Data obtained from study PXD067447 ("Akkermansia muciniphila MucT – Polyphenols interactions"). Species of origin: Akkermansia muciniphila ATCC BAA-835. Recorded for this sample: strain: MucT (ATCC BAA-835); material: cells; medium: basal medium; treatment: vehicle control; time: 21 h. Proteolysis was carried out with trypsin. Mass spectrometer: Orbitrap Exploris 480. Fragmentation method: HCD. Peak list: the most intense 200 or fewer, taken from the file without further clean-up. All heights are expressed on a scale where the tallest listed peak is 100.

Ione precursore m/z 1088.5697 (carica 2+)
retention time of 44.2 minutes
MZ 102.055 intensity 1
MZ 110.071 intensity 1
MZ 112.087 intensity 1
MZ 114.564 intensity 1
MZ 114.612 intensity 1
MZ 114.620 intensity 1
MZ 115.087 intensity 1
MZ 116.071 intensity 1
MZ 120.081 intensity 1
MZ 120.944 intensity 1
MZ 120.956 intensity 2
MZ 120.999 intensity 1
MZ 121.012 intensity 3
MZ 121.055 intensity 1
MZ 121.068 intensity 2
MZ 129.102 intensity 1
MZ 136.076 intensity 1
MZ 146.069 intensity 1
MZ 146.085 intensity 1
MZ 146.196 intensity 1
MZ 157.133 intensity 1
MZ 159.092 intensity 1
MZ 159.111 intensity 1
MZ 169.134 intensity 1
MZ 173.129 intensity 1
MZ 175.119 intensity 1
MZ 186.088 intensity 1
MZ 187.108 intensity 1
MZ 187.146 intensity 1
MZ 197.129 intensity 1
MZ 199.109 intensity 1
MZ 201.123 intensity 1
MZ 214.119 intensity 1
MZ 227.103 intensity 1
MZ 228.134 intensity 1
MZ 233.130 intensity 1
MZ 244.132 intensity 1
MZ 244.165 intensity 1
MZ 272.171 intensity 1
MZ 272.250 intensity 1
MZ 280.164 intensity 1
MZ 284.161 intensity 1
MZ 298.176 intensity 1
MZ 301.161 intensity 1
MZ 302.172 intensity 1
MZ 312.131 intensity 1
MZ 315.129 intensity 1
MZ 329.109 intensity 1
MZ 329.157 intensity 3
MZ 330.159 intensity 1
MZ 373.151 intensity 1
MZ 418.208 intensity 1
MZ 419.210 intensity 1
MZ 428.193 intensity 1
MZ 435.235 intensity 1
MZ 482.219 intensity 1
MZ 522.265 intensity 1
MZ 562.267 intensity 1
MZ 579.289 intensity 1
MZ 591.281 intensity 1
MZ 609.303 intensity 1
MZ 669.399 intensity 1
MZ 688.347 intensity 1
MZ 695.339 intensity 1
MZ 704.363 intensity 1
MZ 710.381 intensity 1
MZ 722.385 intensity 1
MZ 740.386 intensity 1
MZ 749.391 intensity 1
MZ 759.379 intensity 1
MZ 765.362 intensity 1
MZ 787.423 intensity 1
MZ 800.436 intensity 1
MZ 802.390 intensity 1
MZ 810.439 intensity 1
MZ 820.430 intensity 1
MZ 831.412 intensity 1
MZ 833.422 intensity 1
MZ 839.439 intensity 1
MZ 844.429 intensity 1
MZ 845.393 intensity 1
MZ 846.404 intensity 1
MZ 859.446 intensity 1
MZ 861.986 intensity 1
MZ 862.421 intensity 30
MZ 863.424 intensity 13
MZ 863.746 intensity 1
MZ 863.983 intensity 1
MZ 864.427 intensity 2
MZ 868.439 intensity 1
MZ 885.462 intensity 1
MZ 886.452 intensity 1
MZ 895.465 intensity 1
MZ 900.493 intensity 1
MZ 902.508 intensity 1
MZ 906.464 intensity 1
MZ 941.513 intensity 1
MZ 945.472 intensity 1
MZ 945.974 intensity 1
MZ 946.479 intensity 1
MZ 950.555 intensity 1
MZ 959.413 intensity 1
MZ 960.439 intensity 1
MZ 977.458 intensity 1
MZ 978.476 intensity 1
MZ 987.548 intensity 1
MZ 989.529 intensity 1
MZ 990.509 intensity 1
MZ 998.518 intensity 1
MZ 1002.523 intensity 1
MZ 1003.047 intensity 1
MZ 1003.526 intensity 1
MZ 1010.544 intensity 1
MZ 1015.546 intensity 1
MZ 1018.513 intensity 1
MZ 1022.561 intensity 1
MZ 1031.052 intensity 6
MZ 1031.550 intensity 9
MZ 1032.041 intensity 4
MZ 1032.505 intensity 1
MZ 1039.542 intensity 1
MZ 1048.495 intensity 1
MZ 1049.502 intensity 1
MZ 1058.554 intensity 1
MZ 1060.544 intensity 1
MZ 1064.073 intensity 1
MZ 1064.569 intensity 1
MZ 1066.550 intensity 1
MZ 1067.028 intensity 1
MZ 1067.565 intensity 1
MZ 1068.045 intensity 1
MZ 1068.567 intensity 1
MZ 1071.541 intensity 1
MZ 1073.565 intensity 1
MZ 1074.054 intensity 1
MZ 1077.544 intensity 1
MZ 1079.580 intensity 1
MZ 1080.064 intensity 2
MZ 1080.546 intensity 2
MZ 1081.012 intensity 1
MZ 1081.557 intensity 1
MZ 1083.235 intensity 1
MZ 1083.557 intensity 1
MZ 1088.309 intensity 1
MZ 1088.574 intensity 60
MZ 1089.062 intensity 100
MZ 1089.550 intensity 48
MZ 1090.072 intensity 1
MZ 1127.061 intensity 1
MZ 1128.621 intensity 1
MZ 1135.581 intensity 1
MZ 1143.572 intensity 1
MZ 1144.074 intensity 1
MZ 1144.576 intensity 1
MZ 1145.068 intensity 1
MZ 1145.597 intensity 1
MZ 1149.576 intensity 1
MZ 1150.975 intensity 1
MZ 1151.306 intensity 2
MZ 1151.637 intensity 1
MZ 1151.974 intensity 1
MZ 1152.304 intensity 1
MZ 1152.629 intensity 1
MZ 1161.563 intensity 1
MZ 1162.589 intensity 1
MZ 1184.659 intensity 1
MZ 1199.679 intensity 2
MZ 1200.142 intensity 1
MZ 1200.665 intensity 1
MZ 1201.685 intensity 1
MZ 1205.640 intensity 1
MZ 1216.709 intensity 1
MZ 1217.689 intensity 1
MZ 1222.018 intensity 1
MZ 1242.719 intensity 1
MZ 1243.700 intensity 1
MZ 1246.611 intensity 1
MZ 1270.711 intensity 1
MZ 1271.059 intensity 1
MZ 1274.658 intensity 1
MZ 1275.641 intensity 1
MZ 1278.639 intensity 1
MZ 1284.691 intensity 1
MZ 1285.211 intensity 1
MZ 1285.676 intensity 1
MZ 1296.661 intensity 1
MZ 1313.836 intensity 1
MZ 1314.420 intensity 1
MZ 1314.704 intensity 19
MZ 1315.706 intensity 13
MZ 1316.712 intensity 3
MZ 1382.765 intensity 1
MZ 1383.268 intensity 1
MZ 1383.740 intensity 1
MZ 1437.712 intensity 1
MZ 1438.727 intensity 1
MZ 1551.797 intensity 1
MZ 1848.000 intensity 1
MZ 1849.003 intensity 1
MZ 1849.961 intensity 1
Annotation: 175.119 y1 +R, 435.235 y3 +PY, 522.265 y4 +S, 579.289 y5 +G, 765.362 y6 +W, 862.421 y7 +P, 977.458 y8 +D, 1048.495 y9 +A, 1161.563 y10 +L, 1274.658 y11 +I, 1437.712 y12 +Y, 1848.000 y16, 1002.523 y17++ +R, 1031.052 y18++ +G, 329.157 b3 +DGR, 1015.546 b9, 1128.621 b10 +L, 1199.679 b11 +A, 1314.704 b12 +D, 418.208 y3-NH3, 562.267 y5-NH3, 845.393 y7-NH3, 960.439 y8-NH3, 1143.572 y10-H2O, 312.131 b3-NH3, 609.303 b6-NH3, 722.385 b7-NH3, 885.462 b8-NH3, 998.518 b9-NH3, 301.161 a3, 1080.064 p-NH3++, 169.134 int PV-CO, 173.129 int VT-CO, 197.129 int PV, 201.123 int VT, 280.164 int PVT-H2O, 298.176 int PVT, 428.193 int PWGS, 112.087 immonium R-NH3, 136.076 immonium Y, 159.092 immonium W, 330.159 b3 isotope, 419.210 y3-NH3 isotope, 863.424 y7 isotope, 864.427 y7 2nd isotope, 1031.550 y18++ isotope, 1049.502 y9 isotope, 1315.706 b12 isotope, 1316.712 b12 2nd isotope, 1438.727 y12 isotope, 1849.003 y16 isotope
Proposed sequence: DGRPVTLYILADPWGSPYR, 0.99
PTMs: none | Backbone bonds with an ion: 14 of 18 | Protein: Prepilin-type N-terminal cleavage/methylation domain-containing protein (Amuc_1583, B2ULL6) | Position in protein: 144-162 | Neutral mass: 2175.125 Da